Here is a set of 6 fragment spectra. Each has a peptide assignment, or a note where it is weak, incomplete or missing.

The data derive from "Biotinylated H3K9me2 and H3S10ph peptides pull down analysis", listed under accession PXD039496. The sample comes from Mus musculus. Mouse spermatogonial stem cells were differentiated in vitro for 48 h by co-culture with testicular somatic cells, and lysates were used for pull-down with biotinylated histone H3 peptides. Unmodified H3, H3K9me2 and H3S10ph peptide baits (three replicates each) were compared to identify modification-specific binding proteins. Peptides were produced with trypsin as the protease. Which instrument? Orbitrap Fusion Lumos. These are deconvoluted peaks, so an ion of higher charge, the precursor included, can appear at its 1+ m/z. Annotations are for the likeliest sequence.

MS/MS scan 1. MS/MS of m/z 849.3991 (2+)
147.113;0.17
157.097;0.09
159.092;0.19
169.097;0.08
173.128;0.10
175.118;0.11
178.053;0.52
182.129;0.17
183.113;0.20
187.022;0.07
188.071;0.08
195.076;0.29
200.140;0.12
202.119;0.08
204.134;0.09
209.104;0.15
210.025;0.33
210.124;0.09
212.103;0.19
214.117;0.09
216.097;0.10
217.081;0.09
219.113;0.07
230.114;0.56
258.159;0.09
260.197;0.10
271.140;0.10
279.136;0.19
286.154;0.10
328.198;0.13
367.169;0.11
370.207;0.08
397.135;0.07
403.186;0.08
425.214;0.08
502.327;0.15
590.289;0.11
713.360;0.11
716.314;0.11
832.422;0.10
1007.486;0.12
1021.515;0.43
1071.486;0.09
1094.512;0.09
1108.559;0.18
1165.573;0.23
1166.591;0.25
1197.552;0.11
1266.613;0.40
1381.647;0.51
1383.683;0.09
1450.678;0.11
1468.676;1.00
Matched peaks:
- 147.113: y1
- 260.197: y2
- 502.327: y4
- 1021.515: y8
- 1108.559: y9
- 1165.573: y10
- 1266.613: y11
- 1381.647: y12
- 1468.676: y13
- 230.114: b2
- 1450.678: y13-H2O
- 212.103: b2-H2O
- 202.119: a2
- 216.097: int QS
- 217.081: int DT
Leading candidate: TQSDTGSFS[+27.9949]QEELLK
ID confidence: 80%
Could also be: TQSDTGS[+27.9949]FSQEELLK (5%); anything else (15%)

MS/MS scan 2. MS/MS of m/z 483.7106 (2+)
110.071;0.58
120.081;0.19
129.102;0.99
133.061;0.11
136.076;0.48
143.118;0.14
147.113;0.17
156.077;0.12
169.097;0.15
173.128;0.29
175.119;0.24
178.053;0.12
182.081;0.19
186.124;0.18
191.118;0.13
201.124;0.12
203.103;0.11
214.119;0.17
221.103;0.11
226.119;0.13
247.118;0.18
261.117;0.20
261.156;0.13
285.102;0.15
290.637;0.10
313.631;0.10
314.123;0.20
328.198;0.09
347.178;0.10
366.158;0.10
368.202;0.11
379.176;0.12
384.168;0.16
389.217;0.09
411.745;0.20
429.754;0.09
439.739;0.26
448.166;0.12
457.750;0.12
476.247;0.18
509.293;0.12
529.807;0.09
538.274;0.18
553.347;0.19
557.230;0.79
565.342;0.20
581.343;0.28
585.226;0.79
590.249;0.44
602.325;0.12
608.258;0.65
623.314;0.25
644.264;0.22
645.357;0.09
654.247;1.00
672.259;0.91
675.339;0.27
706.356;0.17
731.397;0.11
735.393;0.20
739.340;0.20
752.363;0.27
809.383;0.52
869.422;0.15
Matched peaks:
- 182.081: y1
- 285.102: b2
- 448.166: b3
- 585.226: b4
- 672.259: b5
- 221.103: b2-CH4SO
- 608.258: b5-CH4SO
- 654.247: b5-H2O
- 384.168: b6-H2O++
- 557.230: a4
- 644.264: a5
- 110.071: imm. H
- 136.076: imm. Y
Leading candidate: HM[+15.9949]YHSLY
ID confidence: 95%

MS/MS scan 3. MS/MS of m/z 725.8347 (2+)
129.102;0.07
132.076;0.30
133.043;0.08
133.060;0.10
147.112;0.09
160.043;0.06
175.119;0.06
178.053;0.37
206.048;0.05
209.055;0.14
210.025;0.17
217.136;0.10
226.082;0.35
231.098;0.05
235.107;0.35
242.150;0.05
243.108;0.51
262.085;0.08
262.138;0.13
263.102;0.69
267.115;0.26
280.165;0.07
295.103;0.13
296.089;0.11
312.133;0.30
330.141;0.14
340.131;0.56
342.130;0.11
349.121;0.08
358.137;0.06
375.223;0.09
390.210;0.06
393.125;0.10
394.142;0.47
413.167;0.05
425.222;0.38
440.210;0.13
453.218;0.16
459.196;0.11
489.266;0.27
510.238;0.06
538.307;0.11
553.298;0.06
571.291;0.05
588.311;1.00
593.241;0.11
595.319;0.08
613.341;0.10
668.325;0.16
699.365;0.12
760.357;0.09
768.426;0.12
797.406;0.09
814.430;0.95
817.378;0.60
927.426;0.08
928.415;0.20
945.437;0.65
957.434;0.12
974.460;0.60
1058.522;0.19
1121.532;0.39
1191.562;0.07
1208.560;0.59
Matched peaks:
- 147.112: y1
- 262.138: y2
- 375.223: y3
- 489.266: y4
- 814.430: y7
- 974.460: y8
- 1121.532: y9
- 1208.560: y10
- 243.108: b2
- 330.141: b3
- 129.102: y1-H2O
- 699.365: y6-H2O
- 797.406: y7-NH3
- 957.434: y8-NH3
- 226.082: b2-NH3
- 312.133: b3-H2O
- 459.196: b4-H2O
- 440.210: int PT[+27.9949]VN
- 553.298: int PT[+27.9949]VNL
- 668.325: int PT[+27.9949]VNLD
- 133.043: imm. C(cam)
Leading candidate: NQSFC[+57.0215]PT[+27.9949]VNLDK
ID confidence: 85%
Could also be: anything else (15%)

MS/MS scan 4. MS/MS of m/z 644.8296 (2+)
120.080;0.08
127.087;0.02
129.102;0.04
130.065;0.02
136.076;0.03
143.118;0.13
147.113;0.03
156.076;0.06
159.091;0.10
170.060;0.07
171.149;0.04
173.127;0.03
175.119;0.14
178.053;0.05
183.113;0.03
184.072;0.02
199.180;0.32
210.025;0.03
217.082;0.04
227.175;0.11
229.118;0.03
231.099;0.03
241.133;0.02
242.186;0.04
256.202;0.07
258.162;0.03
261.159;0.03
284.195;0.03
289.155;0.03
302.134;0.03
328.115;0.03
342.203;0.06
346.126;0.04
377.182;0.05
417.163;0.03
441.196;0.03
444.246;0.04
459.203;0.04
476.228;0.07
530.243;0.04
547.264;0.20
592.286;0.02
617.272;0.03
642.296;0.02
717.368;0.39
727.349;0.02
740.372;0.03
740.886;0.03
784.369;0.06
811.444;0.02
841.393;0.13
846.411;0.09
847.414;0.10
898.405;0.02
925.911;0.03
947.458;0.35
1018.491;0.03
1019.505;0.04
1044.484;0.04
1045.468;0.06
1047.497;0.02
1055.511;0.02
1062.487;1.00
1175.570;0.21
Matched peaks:
- 175.119: y1
- 476.228: y3
- 547.264: y4
- 717.368: y6
- 846.411: y7
- 947.458: y8
- 1062.487: y9
- 1175.570: y10
- 227.175: b2
- 342.203: b3
- 459.203: y3-NH3
- 1044.484: y9-H2O
- 1045.468: y9-NH3
- 199.180: a2
- 217.082: int DT
- 229.118: int LD
- 231.099: int TE
- 302.134: int TEA
- 328.115: int DTE-H2O
- 346.126: int DTE
- 417.163: int DTEA
- 159.091: imm. W
Leading candidate: ILDTEAVAWDR
ID confidence: 99%

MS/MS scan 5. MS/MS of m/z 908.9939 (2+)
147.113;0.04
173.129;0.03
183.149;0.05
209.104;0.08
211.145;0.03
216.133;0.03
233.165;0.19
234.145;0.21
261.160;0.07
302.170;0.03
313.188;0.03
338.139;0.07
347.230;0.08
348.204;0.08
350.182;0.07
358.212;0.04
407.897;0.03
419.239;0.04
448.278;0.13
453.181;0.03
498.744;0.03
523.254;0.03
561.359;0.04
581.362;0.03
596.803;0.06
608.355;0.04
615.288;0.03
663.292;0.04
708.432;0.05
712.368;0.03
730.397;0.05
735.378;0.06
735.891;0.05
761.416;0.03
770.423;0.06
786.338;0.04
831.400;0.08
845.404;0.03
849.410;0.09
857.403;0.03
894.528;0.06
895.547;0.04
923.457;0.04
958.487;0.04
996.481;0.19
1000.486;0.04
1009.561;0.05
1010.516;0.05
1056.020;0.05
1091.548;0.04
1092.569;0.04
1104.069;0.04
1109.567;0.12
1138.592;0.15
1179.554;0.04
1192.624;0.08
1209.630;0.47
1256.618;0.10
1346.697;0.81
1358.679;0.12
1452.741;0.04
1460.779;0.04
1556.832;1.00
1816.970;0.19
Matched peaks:
- 147.113: y1
- 234.145: y2
- 347.230: y3
- 448.278: y4
- 561.359: y5
- 708.432: y6
- 894.528: y8
- 1009.561: y9
- 1138.592: y10
- 1209.630: y11
- 1346.697: y12
- 730.397: y13++
- 1556.832: y14
- 261.160: b2
- 358.212: b3
- 608.355: b5
- 923.457: b8
- 1109.567: b10
- 1256.618: b11
- 735.891: b13++
- 216.133: y2-H2O
- 1192.624: y11-NH3
- 596.803: y11-NH3++
- 1091.548: b10-H2O
- 1452.741: b13-H2O
- 233.165: a2
- 183.149: int IP-CO
- 209.104: int HA
- 211.145: int IP
- 302.170: int TIS
- 348.204: int PLH
- 419.239: int PLHA
Leading candidate: FIPLHAEDSVFLTISK
ID confidence: 99%

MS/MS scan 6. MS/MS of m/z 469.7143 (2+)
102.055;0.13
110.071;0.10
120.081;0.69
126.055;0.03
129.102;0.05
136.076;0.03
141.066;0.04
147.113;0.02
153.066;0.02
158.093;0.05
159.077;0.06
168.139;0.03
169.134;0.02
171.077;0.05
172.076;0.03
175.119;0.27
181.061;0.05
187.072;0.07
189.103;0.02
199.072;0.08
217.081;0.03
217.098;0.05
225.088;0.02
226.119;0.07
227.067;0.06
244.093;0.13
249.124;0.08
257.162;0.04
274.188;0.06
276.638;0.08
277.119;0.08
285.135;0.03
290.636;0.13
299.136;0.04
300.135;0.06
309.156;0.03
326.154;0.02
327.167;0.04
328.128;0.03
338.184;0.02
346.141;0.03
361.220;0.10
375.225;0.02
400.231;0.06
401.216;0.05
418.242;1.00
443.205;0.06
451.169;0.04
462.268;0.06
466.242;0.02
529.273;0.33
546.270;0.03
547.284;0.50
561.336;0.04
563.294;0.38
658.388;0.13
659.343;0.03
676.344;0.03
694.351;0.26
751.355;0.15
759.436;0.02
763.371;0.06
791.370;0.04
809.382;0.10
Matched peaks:
- 175.119: y1
- 338.184: y2
- 466.242: y3
- 563.294: y4
- 751.355: y6
- 187.072: b2
- 244.093: b3
- 158.093: y1-NH3
- 546.270: y4-NH3
- 159.077: a2
- 102.055: imm. E
- 136.076: imm. Y
Leading candidate: GEGMPQYR with an M+1 precursor
ID confidence: 90%